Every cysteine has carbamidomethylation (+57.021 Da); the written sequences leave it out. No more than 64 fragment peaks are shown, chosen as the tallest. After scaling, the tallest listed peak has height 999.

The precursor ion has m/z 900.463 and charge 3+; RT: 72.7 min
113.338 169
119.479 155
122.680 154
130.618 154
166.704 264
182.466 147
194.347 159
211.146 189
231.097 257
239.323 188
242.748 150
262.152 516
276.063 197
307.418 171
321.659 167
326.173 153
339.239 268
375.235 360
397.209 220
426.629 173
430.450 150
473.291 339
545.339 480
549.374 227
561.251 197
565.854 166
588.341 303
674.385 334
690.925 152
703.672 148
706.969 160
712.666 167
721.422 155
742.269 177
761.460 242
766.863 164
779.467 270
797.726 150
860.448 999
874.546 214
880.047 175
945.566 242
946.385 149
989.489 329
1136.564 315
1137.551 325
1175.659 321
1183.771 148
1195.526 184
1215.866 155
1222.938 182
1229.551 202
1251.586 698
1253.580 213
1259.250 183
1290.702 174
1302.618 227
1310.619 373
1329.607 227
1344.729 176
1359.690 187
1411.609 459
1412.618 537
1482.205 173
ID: ETPLKPIPVEALCDFEGEQ(deam)GLISR
Estimated probability: 99%
Modified residues: deamidation on Q19
Formula: C119H191N29O40S
Monoisotopic mass: 2698.3524 Da
Explained intensity: 46%
Backbone bonds with an ion: 12 of 23
Protein match: Periplakin (PPL, O60437)
Protein's organism: Homo sapiens
Observed mass: 2698.367 Da
Annotation:
113.338 169 ?
119.479 155 ?
122.680 154 ?
130.618 154 ?
166.704 264 ?
182.466 147 ?
194.347 159 ?
211.146 189 ?
231.097 257 b2
239.323 188 ?
242.748 150 ?
262.152 516 y2
276.063 197 ?
307.418 171 ?
321.659 167 ?
326.173 153 internal PVE
339.239 268 internal PLK
375.235 360 y3
397.209 220 internal PVEA
426.629 173 ?
430.450 150 ?
473.291 339 ?
545.339 480 y5
549.374 227 internal PLKPI
561.251 197 ?
565.854 166 ?
588.341 303 b11^2
674.385 334 y6
690.925 152 ?
703.672 148 ?
706.969 160 ?
712.666 167 ?
721.422 155 ?
742.269 177 ?
761.460 242 b7-H2O
766.863 164 ?
779.467 270 b7
797.726 150 ?
860.448 999 y8
874.546 214 ?
880.047 175 ?
945.566 242 ?
946.385 149 ?
989.489 329 y9
1136.564 315 y10
1137.551 325 ?
1175.659 321 b11
1183.771 148 ?
1195.526 184 ?
1215.866 155 ?
1222.938 182 ?
1229.551 202 ?
1251.586 698 y11
1253.580 213 ?
1259.250 183 ?
1290.702 174 ?
1302.618 227 ?
1310.619 373 ?
1329.607 227 ?
1344.729 176 ?
1359.690 187 ?
1411.609 459 y12
1412.618 537 y12 iso1
1482.205 173 ?

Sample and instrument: Organism: Homo sapiens. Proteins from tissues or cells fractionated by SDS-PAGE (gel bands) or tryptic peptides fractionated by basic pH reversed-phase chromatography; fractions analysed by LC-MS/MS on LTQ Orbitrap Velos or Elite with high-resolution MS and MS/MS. The sample: clinical group: histologically normal; time: adult; material: esophagus; extract: basic reversed-phase peptide fractionation; method: basic reversed-phase fractionation, LTQ Orbitrap Velos; fraction: 12. The peptides come from proteins digested with trypsin. Tandem mass spectra were obtained by HCD.